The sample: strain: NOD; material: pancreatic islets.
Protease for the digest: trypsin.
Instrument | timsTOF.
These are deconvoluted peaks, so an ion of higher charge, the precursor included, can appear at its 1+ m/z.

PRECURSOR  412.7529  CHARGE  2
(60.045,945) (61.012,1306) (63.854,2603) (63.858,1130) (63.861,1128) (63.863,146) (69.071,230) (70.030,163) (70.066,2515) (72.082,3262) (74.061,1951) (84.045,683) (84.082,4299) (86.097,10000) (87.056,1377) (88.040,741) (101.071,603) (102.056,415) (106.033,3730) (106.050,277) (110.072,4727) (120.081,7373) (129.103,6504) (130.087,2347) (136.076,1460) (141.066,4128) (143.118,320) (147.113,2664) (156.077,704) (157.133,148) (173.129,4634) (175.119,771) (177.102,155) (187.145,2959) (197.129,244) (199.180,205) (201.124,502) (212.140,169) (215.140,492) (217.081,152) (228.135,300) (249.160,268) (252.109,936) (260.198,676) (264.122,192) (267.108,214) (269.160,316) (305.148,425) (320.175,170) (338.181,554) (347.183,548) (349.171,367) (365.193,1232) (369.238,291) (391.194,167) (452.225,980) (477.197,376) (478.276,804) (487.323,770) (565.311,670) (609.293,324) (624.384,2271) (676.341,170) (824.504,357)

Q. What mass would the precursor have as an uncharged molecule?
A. 823.491 Da, found by subtracting 1.00728 from the m/z and multiplying the difference by 2.

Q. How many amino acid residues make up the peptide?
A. The peptide is 7 residues long.

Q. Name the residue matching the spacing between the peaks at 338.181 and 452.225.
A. The spacing comes out at 114.044. That corresponds to asparagine (N), residue mass 114.043.

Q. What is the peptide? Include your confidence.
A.
- SLHNILK, 98%

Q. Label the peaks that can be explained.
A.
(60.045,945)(a1) (61.012,1306)(?) (63.854,2603)(?) (63.858,1130)(?) (63.861,1128)(?) (63.863,146)(?) (69.071,230)(?) (70.030,163)(?) (70.066,2515)(?) (72.082,3262)(?) (74.061,1951)(?) (84.045,683)(?) (84.082,4299)(imm. K-NH3) (86.097,10000)(imm. L/I) (87.056,1377)(imm. N) (88.040,741)(?) (101.071,603)(?) (102.056,415)(?) (106.033,3730)(?) (106.050,277)(?) (110.072,4727)(imm. H) (120.081,7373)(?) (129.103,6504)(y1-H2O) (130.087,2347)(y1-NH3) (136.076,1460)(?) (141.066,4128)(?) (143.118,320)(?) (147.113,2664)(y1) (156.077,704)(?) (157.133,148)(?) (173.129,4634)(a2) (175.119,771)(?) (177.102,155)(?) (187.145,2959)(?) (197.129,244)(?) (199.180,205)(?) (201.124,502)(b2) (212.140,169)(?) (215.140,492)(?) (217.081,152)(?) (228.135,300)(?) (249.160,268)(?) (252.109,936)(?) (260.198,676)(y2) (264.122,192)(?) (267.108,214)(?) (269.160,316)(?) (305.148,425)(?) (320.175,170)(b3-H2O) (338.181,554)(b3) (347.183,548)(?) (349.171,367)(?) (365.193,1232)(int(LHN)) (369.238,291)(y6 2+) (391.194,167)(?) (452.225,980)(b4) (477.197,376)(?) (478.276,804)(int(LHNI)) (487.323,770)(y4) (565.311,670)(b5) (609.293,324)(?) (624.384,2271)(y5) (676.341,170)(?) (824.504,357)(precursor)

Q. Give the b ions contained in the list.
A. b2, b3, b4 and b5.

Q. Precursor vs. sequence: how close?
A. Against the calculated m/z of 412.7531, the error is -0.4 ppm.

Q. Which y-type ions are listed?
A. y1, y2, y4, y5 and y6.

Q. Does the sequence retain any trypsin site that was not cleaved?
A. No.